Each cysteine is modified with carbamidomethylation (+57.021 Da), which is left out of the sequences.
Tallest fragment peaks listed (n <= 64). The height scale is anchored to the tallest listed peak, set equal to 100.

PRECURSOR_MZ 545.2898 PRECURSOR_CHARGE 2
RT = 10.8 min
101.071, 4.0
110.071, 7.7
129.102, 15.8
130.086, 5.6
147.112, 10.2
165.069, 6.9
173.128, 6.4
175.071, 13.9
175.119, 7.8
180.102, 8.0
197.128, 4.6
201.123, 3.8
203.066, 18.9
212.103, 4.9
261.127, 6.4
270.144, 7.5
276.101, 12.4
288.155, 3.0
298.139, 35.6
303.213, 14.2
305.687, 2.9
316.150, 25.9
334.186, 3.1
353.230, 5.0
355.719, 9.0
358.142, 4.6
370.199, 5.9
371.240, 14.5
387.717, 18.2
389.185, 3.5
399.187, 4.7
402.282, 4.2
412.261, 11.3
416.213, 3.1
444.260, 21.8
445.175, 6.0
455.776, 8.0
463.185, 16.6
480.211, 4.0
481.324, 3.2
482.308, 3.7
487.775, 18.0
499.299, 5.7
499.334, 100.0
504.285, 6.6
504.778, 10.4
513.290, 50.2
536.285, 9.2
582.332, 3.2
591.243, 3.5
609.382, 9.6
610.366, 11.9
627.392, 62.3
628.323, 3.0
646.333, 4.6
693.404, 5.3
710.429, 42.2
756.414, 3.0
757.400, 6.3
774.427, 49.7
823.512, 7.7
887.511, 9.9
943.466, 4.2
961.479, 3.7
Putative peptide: DSLM(+15.99)QPVRK - 99%
PTMs: oxidation on M4
Molecular formula: C45H80N14O15S
Monoisotopic mass: 1088.5648 Da
Precursor mass error: +0.2 ppm
Matched intensity: 84%
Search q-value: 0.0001
Source protein: Vacuolar protein sorting-associated protein 4A (VPS4A, Q9UN37)
Location: 340-348
Organism: Homo sapiens
Observed mass: 1088.565 Da
Peak assignments: {"y1": 147.112, "y2": 303.213, "y3": 402.282, "y4": 499.334, "y5": 627.392, "y6": 774.427, "y6(2+)": 387.717, "y7": 887.511, "y7(2+)": 444.260, "y8(2+)": 487.775, "b2": 203.066, "b3": 316.150, "b4": 463.185, "b5": 591.243, "b8": 943.466, "y1-H2O": 129.102, "y1-NH3": 130.086, "y4-H2O": 481.324, "y4-NH3": 482.308, "y5-NH3": 610.366, "y5-NH3(2+)": 305.687, "y6-CH4SO": 710.429, "y6-NH3": 757.400, "y6-CH4SO(2+)": 355.719, "y7-CH4SO": 823.512, "y7-CH4SO(2+)": 412.261, "y8-CH4SO(2+)": 455.776, "b3-H2O": 298.139, "b4-CH4SO": 399.187, "b4-H2O": 445.175, "a2": 175.071, "a3": 288.155, "parent-CH4SO(2+)": 513.290, "parent-H2O(2+)": 536.285, "int. SL-CO": 173.128, "int. PV": 197.128, "int. SL": 201.123, "int. LM(+15.99)": 261.127, "int. M(+15.99)Q": 276.101, "int. PVR": 353.230, "int. LM(+15.99)Q": 389.185, "imm. Q": 101.071}

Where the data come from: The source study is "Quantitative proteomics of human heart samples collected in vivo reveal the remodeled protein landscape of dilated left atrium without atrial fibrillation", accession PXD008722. Organism of origin: Homo sapiens. Proteolytic enzyme: trypsin. Mass spectrometer: Q Exactive. Fragmentation method: HCD.